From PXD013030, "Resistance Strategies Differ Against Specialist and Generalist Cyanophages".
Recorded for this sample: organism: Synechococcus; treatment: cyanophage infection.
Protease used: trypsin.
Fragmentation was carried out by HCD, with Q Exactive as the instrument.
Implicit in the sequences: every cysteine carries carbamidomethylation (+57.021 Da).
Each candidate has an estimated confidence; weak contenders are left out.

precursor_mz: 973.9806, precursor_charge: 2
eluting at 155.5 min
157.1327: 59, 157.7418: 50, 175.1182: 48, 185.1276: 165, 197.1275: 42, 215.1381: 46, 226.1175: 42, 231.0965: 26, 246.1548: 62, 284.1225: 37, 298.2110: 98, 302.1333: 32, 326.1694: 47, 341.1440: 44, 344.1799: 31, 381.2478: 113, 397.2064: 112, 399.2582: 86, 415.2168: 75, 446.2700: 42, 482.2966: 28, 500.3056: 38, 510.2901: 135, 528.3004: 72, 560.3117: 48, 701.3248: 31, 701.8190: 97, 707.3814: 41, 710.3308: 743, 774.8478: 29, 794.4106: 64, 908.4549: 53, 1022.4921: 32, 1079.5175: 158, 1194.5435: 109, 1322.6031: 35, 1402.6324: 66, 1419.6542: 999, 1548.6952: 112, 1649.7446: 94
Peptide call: ALLTEPQDGNNSFNSLAR
Reliability: 0.99
Lower-ranked matches: none
Calculated mass: 1945.9494 Da | Error: -1.4 ppm | Intensity explained: 92% | Cleavages seen: 15 of 17 | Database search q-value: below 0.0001 | Observed mass: 1945.947 Da | Residues whose order the peaks leave open: A1-L2, S15-L16
Peak annotations: 157.1327 = a2; 175.1182 = y1; 185.1276 = b2; 197.1275 = int LT-H2O; 215.1381 = int LT; 226.1175 = int PQ; 231.0965 = int TE; 246.1548 = y2; 298.2110 = b3; 326.1694 = int LTE-H2O; 341.1440 = int PQD; 344.1799 = int LTE; 381.2478 = b4-H2O; 399.2582 = b4; 446.2700 = y4; 500.3056 = a5; 510.2901 = b5-H2O; 528.3004 = b5; 560.3117 = y5; 701.3248 = y13-H2O(2+); 701.8190 = y13-NH3(2+); 707.3814 = y6; 710.3308 = y13(2+); 774.8478 = y14(2+); 794.4106 = y7; 908.4549 = y8; 1022.4921 = y9; 1079.5175 = y10; 1194.5435 = y11; 1322.6031 = y12; 1402.6324 = y13-NH3; 1419.6542 = y13; 1548.6952 = y14; 1649.7446 = y15